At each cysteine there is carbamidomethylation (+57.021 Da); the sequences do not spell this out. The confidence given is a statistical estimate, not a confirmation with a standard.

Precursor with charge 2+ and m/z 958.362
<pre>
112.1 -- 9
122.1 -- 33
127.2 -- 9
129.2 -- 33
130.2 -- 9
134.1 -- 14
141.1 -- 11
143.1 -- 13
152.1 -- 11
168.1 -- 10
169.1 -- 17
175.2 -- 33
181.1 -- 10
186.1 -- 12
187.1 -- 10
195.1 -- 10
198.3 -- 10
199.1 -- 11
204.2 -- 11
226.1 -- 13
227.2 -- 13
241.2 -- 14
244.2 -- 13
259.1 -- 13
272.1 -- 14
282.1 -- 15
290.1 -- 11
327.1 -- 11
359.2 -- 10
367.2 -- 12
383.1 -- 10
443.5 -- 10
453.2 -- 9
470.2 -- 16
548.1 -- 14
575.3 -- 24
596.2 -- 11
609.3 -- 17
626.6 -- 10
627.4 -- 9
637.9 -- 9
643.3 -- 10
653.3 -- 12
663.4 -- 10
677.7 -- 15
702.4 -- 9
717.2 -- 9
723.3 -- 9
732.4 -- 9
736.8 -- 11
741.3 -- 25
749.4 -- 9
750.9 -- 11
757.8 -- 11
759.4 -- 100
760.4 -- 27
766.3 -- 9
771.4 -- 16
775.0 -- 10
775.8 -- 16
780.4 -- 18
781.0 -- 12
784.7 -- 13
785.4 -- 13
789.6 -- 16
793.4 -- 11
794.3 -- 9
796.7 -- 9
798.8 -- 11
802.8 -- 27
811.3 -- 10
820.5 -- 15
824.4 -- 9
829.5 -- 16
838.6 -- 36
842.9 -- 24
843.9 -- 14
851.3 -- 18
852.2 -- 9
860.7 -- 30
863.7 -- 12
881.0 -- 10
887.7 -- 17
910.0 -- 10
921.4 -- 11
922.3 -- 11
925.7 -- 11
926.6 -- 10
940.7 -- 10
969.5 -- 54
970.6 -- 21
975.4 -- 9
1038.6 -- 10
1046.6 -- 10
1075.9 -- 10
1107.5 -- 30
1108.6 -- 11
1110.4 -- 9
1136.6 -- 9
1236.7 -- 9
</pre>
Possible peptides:
* TS(ph)SKES(ph)S(ph)PIPSPTSDR - 45%
* T(ph)SSKES(ph)S(ph)PIPSPTSDR - 30%
* TSS(ph)KES(ph)S(ph)PIPSPTSDR - 15%
Localization is not certain.
Taxon: Homo sapiens
Assignments (best match): y7 759.4; y9 969.5; y1 175.2; y7+i 760.4; y5 575.3; y9+i 970.6; b6 780.4; y2-H2O 272.1; y13²⁺ 781.0; b5-NH3 596.2; y2 290.1; y10-H3PO4 1038.6; y3-H2O 359.2; y14²⁺ 824.4; y10 1136.6

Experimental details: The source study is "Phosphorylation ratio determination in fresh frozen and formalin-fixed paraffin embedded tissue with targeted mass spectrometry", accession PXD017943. The sample was sourced from Homo sapiens. The sample: material: formalin-fixed paraffin-embedded brain tissue; clinical group: normal brain. The peptides were measured on Orbitrap Fusion Lumos. Fragment masses are of low resolution, good to about 0.5 m/z.